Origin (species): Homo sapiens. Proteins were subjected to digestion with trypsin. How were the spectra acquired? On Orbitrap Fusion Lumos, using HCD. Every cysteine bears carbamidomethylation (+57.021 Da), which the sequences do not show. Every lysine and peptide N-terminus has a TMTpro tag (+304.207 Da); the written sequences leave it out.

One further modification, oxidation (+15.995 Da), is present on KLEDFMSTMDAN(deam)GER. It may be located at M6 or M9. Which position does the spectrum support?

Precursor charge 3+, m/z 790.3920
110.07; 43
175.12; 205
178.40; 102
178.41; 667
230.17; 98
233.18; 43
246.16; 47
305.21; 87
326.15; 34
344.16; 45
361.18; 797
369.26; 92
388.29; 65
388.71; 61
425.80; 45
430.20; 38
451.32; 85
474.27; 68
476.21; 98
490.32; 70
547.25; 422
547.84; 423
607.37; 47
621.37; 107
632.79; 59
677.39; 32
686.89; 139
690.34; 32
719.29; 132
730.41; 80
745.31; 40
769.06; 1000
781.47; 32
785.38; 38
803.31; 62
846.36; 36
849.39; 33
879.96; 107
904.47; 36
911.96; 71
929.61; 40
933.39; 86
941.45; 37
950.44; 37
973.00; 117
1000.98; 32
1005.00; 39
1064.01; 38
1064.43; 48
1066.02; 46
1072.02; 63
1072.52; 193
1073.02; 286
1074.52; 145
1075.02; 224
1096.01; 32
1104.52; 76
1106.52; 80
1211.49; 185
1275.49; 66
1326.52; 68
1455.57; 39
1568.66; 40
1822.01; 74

The site that agrees with b(6)^2+ at 686.89 and b(7)^2+ at 730.41 is M9 and not M6. Modified at M9: KLEDFMSTM(ox)DAN(deam)GER.

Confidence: 98%
Ion assignments: y(1) 175.12, intact tag 305.21, y(3)-NH3 344.16, y(3) 361.18, b(1)^2+ 369.26, b(2)^2+ 425.80, y(4) 476.21, b(3)^2+ 490.32, y(5) 547.25, b(4)^2+ 547.84, b(5)^2+ 621.37, b(6)^2+ 686.89, b(7)^2+ 730.41, y(7)-CH4SO 745.31, p-CH4SO^3+ 769.06, y(8)-CH4SO 846.36, b(10)^2+ 911.96, y(9)-CH4SO 933.39, b(12)^2+ 1005.00, y(10)-CH4SO 1064.43, y(11)-CH4SO 1211.49, y(11) 1275.49, y(12)-CH4SO 1326.52, y(13)-CH4SO 1455.57, y(14)-CH4SO 1568.66